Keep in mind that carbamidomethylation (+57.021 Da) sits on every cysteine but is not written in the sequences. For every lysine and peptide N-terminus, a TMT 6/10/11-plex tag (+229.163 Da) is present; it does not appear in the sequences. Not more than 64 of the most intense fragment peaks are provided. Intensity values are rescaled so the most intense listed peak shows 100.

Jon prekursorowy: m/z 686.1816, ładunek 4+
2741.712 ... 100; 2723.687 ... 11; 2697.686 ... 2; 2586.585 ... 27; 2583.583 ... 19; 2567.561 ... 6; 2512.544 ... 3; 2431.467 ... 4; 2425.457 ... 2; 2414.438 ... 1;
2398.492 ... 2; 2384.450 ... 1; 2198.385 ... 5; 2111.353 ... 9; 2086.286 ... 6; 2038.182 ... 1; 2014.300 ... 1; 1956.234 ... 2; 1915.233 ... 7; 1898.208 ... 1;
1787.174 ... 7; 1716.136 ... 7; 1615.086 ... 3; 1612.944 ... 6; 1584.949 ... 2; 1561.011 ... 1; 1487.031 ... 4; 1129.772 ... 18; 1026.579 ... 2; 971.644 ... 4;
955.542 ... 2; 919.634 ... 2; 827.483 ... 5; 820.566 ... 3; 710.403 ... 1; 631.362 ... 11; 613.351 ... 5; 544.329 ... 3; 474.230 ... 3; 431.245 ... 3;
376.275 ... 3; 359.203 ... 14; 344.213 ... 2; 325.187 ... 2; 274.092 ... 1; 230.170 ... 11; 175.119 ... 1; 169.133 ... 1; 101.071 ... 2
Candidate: NSLSPVQATQKPLVSKK
Reliability: 0.99
Alternative assignments: none close
Modified residues: only the fixed ones
Elemental formula: C112[13C]16H221N27[15N]4O33
Calculated mass: 2740.6986 Da
Precursor error: -0.5 ppm
Intensity explained: 67%
Cleavages seen: 14 of 16
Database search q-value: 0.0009
Protein: Ladinin-1 (LAD1, O00515)
Residues: 120-136
Organism: Homo sapiens
Observed mass: 2740.697 Da
Order taken from the database: P12-L13, S15-K16
Peak assignments:
ion	m/z
parent	2741.712
y6	1129.772
b4	631.362
tag ion	230.170
y13	2111.353
y10	1787.174
y9	1716.136
y11	1915.233
b11	1612.944
y14	2198.385
b6	827.483
b4-18	613.351
y7	1487.031
y3	820.566
b3	544.329
y8	1615.086
b2	431.245
y1	376.275
b7	955.542
b1	344.213
a11	1584.949
internal-PVQ	325.187
imm Q	101.071
b8	1026.579
y16	2398.492
y4	919.634
b5-18	710.403
y11-17	1898.208
y12	2014.300

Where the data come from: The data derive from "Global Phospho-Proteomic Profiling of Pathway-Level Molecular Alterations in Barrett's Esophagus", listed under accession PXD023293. Source species: Homo sapiens. The sample: material: esophageal biopsy; multiplexed: Barrett's esophagus, paired adjacent normal and non-Barrett's control biopsies. The protease here was trypsin. Instrument of acquisition: Q Exactive HF-X. Where isotope peaks gave a fragment's charge, it was converted to its singly charged m/z.